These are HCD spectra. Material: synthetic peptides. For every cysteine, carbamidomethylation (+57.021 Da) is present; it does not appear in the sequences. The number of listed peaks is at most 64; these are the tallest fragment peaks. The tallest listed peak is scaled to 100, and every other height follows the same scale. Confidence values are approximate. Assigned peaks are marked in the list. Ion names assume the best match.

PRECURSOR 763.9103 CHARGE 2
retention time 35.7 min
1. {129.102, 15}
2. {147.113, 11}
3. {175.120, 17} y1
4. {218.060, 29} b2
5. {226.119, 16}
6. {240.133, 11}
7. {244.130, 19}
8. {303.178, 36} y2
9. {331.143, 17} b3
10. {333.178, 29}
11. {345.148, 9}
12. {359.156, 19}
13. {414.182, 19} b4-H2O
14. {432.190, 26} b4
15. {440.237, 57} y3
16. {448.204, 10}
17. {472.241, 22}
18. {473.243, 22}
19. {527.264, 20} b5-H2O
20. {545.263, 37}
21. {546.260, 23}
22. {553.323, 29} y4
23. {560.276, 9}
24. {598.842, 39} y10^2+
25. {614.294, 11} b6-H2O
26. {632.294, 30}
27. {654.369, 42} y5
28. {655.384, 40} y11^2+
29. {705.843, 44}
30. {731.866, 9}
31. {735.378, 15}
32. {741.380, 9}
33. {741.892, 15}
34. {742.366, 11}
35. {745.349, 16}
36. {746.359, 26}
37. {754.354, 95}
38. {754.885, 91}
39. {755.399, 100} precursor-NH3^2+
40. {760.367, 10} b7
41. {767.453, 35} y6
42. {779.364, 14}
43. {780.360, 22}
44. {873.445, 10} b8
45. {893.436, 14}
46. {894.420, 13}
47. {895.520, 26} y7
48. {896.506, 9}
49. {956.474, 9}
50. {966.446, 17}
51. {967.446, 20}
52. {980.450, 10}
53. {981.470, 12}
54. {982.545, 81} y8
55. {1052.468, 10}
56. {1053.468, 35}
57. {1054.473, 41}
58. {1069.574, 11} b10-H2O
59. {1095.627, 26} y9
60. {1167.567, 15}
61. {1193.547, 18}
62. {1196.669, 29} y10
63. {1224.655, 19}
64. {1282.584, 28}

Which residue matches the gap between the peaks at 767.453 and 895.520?
With a residue mass of 128.059, glutamine (Q) matches the gap of 128.067.

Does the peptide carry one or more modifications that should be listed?
None.

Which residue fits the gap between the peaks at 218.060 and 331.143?
The spacing comes out at 113.083. That corresponds to leucine or isoleucine (L/I), residue mass 113.084.

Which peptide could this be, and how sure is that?
GCITLSQLTLHQR (high)

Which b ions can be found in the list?
b2, b3, b4, b7 and b8.

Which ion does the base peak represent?
The peak at m/z 755.399 is assigned to precursor-NH3^2+, which represents the whole peptide after loss of ammonia.

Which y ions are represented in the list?
y1, y2, y3, y4, y5, y6, y7, y8, y9, y10 and y11.